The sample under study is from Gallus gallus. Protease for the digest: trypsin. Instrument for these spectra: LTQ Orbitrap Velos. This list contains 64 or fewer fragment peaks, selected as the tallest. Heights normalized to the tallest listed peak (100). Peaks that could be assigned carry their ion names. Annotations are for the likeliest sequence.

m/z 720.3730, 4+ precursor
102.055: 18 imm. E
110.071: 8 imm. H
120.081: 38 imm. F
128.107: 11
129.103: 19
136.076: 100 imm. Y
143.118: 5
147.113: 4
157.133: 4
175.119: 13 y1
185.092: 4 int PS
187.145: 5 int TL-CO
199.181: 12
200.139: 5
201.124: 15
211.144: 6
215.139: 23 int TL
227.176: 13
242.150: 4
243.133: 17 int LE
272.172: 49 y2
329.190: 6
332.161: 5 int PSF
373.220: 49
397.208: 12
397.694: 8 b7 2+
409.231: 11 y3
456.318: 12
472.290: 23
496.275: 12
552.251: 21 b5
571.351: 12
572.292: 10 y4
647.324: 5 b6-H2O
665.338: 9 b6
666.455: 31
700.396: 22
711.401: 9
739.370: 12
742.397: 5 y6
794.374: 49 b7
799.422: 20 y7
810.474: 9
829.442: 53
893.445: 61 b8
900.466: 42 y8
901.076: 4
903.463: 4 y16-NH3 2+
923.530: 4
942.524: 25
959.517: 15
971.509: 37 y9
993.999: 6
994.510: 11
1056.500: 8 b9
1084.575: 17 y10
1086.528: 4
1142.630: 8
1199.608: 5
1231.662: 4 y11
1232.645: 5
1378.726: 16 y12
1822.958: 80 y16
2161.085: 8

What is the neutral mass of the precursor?
2877.463 Da, where the mass equals 4 times (m/z − 1.00728).

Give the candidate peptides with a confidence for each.
AHQNTLEVYPSFLFFLATGGIYHPR
Confidence: 0.99

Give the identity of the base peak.
m/z 136.076: imm. Y, the immonium ion of tyrosine.

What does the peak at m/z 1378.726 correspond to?
The signal at m/z 1378.726 is annotated y12: the last 12 residues (FFLATGGIYHPR), charge 1+.

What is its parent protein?
Glutathione S-transferase 3, mitochondrial (MGST3, A0A8V0Y9R9), residues 60 to 84.